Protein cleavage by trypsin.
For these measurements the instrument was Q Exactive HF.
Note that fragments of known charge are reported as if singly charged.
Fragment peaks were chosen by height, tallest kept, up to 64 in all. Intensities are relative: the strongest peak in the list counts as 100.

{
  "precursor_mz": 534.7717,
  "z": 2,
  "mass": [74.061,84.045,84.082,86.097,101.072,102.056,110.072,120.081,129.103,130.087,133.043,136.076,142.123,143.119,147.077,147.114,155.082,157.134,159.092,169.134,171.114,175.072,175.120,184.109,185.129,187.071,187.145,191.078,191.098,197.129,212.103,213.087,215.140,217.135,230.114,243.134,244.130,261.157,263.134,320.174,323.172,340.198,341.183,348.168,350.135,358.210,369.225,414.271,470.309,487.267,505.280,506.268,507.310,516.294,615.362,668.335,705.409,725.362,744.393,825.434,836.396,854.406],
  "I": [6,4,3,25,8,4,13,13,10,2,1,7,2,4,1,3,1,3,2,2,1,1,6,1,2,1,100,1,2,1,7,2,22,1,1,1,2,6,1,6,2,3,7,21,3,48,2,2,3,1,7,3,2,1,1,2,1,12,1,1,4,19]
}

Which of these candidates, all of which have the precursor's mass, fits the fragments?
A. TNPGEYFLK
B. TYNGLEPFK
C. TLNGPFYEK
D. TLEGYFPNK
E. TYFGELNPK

Option D: TLEGYFPNK. Looking at matched b and y ions, we get 1 for A, 1 for B, 3 for C, 8 for D and 2 for E.

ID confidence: 0.99
Peak identities:
m/z 74.061: a1
m/z 84.045: immonium E-H2O
m/z 84.082: immonium K-NH3
m/z 86.097: immonium L/I
m/z 102.056: immonium E
m/z 120.081: immonium F
m/z 129.103: y1-H2O
m/z 130.087: y1-NH3
m/z 136.076: immonium Y
m/z 147.114: y1
m/z 184.109: internal PN-CO
m/z 187.071: internal EG
m/z 187.145: a2
m/z 197.129: b2-H2O
m/z 212.103: internal PN
m/z 215.140: b2
m/z 243.134: internal LE
m/z 244.130: y2-NH3
m/z 261.157: y2
m/z 340.198: y3-H2O
m/z 341.183: y3-NH3
m/z 350.135: internal EGY
m/z 358.210: y3
m/z 487.267: y4-H2O
m/z 505.280: y4
m/z 668.335: y5
m/z 725.362: y6
m/z 836.396: y7-H2O
m/z 854.406: y7